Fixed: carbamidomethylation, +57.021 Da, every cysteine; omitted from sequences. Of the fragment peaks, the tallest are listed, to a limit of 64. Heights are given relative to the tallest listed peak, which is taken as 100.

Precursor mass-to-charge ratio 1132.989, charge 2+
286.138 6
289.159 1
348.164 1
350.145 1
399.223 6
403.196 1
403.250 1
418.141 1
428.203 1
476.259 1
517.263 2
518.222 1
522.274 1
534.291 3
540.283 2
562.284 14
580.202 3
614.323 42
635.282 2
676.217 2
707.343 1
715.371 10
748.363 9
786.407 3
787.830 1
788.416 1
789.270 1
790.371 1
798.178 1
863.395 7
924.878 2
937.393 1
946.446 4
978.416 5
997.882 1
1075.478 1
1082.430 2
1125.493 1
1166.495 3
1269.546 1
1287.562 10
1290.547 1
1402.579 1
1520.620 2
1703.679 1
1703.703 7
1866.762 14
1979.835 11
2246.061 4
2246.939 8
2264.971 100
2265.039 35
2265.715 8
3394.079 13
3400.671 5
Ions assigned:
286.138 b3
289.159 y2
399.223 b4
517.263 y4
534.291 a5
562.284 b5
580.202 internal-YWDD
614.323 y5
635.282 y11-H2O(2+)
715.371 y6
748.363 b6
786.407 y7
863.395 b7
924.878 y15-H2O(2+)
946.446 y8
978.416 b8
1075.478 b9
1269.546 y11-H2O
1287.562 y11
1402.579 y12
1703.703 y14
1866.762 y15
1979.835 y16
2264.971 precursor
Leading candidate: DGIIYWDDPDECATPDLNR
How sure: confident
Monoisotopic mass: 2263.9692 Da
Matched intensity: 71%
Cleavages seen: 13 of 18
Order not fixed by the main ion series: D1-I3, D10-E11, D16-L17, N18-R19

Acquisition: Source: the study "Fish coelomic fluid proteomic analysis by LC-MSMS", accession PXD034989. Enzyme: trypsin. Data were collected on timsTOF Pro.